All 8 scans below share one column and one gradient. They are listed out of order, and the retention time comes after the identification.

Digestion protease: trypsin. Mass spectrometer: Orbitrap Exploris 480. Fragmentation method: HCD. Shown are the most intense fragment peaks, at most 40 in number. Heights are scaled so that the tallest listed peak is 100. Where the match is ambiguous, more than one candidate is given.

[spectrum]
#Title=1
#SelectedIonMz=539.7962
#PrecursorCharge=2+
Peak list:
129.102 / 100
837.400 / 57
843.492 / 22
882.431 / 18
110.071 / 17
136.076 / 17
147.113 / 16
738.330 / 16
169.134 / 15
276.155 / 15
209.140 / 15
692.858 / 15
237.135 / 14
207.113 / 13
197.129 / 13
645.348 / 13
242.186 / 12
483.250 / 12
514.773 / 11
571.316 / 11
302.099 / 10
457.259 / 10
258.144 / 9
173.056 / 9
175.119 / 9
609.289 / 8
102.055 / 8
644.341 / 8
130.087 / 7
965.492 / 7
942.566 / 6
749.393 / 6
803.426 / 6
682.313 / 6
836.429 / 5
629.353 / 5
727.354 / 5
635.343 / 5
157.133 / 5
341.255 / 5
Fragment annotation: y1 at 147.113, y2 at 276.155, y5 at 609.289, y6 at 738.330, y7 at 837.400, y8 at 965.492, y8²⁺ at 483.250, b2 at 242.186, b3 at 341.255, b7 at 803.426, y1-H2O at 129.102, y1-NH3 at 130.087, y2-H2O at 258.144, immonium E at 102.055
Top hit: IKVEFADEK
Probability: 0.90
Eluted at 50.2 min

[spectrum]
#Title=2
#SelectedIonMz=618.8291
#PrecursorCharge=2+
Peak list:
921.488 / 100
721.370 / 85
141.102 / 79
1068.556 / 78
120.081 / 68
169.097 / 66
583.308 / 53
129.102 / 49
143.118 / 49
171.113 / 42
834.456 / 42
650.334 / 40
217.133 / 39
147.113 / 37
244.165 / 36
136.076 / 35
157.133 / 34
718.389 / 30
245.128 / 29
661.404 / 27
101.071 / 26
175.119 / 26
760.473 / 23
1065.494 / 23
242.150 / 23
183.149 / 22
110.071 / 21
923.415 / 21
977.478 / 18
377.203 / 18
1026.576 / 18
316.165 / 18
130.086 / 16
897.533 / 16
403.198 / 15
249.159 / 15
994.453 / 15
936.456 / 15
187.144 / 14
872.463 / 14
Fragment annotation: y1 at 147.113, y3 at 377.203, y6 at 650.334, y7 at 721.370, y8 at 834.456, y9 at 921.488, y10 at 1068.556, y11²⁺ at 583.308, b2 at 169.097, b3 at 316.165, b4 at 403.198, y1-H2O at 129.102, y1-NH3 at 130.086, a2 at 141.102, internal-PF-CO at 217.133, internal-PF at 245.128, immonium F at 120.081
Top hit: APFSLASSVTEK
Probability: 0.99
Eluted at 74.2 min

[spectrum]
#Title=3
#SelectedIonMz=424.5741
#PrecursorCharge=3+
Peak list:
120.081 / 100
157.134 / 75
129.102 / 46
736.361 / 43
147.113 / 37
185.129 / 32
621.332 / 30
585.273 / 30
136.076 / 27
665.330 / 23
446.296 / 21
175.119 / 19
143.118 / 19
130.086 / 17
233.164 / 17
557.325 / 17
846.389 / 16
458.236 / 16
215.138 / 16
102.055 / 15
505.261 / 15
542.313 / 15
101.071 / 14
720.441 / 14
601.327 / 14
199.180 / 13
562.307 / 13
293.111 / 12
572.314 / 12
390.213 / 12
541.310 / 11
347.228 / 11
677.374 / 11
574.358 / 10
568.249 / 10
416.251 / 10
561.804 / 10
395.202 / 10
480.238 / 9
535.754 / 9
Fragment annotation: y1 at 147.113, y3 at 347.228, y4 at 446.296, y5 at 574.358, b5 at 585.273, y1-H2O at 129.102, y1-NH3 at 130.086, y4-NH3²⁺ at 215.138, y5-NH3 at 557.325, b5-NH3 at 568.249, a1 at 101.071
Top hit: QRADNLQVSIK
Probability: 0.99
Eluted at 47.4 min

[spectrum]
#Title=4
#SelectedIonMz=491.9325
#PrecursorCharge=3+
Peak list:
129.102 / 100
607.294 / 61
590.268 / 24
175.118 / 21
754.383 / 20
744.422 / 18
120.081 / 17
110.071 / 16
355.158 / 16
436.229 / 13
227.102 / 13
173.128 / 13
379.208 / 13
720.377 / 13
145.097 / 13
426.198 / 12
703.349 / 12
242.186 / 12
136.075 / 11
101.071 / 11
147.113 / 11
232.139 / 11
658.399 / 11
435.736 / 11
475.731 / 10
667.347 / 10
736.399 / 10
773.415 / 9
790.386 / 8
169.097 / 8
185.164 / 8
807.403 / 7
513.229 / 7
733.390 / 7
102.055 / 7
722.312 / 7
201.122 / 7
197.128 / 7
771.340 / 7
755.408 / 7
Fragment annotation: y1 at 175.118, y2 at 232.139, y3 at 379.208, y4 at 436.229, y6 at 607.294, y7 at 720.377, y8 at 807.403, b2 at 242.186, y6-NH3 at 590.268, y7-NH3 at 703.349, y8-NH3 at 790.386, b7-H2O at 736.399, internal-PEQ at 355.158, internal-PEQA at 426.198, internal-PEQAS at 513.229, immonium Q at 101.071, immonium E at 102.055, immonium F at 120.081
Top hit: LKPEQASLNGGFGR
Probability: 0.98
Eluted at 54.2 min

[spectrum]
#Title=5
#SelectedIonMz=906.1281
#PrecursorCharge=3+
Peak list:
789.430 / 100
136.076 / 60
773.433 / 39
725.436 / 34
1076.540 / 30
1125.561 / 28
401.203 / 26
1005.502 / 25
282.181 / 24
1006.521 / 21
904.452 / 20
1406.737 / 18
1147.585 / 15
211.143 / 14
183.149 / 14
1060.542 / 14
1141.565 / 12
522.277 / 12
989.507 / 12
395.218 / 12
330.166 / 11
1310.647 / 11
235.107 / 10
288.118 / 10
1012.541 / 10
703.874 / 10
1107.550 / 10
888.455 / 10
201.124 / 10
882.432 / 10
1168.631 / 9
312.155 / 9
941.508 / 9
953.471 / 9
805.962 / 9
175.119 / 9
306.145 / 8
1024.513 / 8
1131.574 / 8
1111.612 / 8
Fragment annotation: y1 at 175.119, y7 at 789.430, y7²⁺ at 395.218, y8 at 904.452, y9 at 1005.502, y10 at 1076.540, y11 at 1147.585, y12 at 1310.647, b2 at 201.124, b3 at 330.166, b4 at 401.203, b9 at 882.432, b10 at 953.471, b11 at 1024.513, b12 at 1125.561, b15 at 1406.737, y7-CH4SO at 725.436, y9-CH4SO at 941.508, y10-CH4SO at 1012.541, b3-H2O at 312.155, b12-H2O at 1107.550, internal-PL-CO at 183.149, internal-PL at 211.143, internal-AY at 235.107, internal-PLA at 282.181, internal-SEA at 288.118, internal-AYA at 306.145, immonium Y at 136.076
Top hit: LSEAPMGPVAATPLAYAATDPGLSLM[+15.9949]R
Probability: 0.99
Eluted at 120.4 min

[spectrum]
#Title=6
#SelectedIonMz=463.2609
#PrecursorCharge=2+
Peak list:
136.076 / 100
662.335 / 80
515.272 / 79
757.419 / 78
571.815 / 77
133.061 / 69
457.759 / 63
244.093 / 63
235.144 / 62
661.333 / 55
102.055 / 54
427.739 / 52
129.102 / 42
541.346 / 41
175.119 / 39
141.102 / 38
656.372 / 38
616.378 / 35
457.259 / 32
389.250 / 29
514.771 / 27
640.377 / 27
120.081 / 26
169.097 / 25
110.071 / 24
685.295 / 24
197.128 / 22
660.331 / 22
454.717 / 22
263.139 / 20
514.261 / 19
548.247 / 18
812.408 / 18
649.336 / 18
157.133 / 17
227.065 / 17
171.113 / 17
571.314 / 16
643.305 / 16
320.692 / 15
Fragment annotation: y1 at 175.119, y5 at 541.346, y6 at 656.372, y7 at 757.419, y8²⁺ at 427.739, b2 at 169.097, a2 at 141.102
Top hit: APTDGPVIR
Probability: 0.99
Eluted at 47.8 min

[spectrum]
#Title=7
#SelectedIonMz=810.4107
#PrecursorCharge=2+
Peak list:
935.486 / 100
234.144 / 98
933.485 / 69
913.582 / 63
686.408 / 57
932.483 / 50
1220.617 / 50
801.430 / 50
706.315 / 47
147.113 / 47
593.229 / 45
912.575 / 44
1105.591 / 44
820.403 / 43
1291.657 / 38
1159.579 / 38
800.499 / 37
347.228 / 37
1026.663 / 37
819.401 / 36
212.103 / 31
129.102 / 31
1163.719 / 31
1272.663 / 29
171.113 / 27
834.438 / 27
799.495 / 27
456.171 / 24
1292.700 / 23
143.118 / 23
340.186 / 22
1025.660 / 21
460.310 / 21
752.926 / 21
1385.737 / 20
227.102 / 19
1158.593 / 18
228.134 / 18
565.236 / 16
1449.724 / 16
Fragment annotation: y1 at 147.113, y7 at 834.438, y8 at 935.486, y10 at 1105.591, y11 at 1220.617, y12 at 1291.657, y14 at 1449.724, b2 at 171.113, b3 at 228.134, y1-H2O at 129.102, a2 at 143.118
Top hit: VAGTADGITSLQMDIK
Probability: 0.90
Further peaks fit a co-eluting peptide: NPDEHIILPEIISK/2 at m/z 809.45, with b2 at 212.103, y2 at 234.144, y3 at 347.228, b4 at 456.171, y4 at 460.310, b5 at 593.229, y6 at 686.408, b6 at 706.315, y7 at 799.495, b7 at 819.401, y8 at 912.575, b8 at 932.483, y9 at 1025.660
Eluted at 92.7 min

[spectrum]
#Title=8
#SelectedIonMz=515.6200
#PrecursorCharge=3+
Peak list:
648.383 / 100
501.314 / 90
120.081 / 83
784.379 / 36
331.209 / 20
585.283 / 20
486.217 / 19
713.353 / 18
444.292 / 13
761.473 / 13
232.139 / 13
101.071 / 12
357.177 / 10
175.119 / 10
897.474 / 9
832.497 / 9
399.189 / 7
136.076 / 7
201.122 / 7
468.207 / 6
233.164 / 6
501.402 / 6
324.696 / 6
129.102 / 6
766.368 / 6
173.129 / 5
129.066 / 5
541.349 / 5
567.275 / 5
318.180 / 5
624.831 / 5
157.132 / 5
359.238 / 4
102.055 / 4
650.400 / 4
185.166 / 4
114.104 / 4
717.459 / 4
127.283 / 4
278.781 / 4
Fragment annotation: y1 at 175.119, y2 at 232.139, y3 at 331.209, y4 at 444.292, y5 at 501.314, y6 at 648.383, y6²⁺ at 324.696, y7 at 761.473, y8 at 832.497, b5 at 486.217, b6 at 585.283, b7 at 713.353, b8 at 784.379, b9 at 897.474, b5-H2O at 468.207, b6-H2O at 567.275, b8-H2O at 766.368, internal-LFG at 318.180, internal-PETA at 399.189, immonium Q at 101.071, immonium E at 102.055, immonium F at 120.081
Top hit: SPETAVQALFGLVGR
Probability: 0.99
Eluted at 123.3 min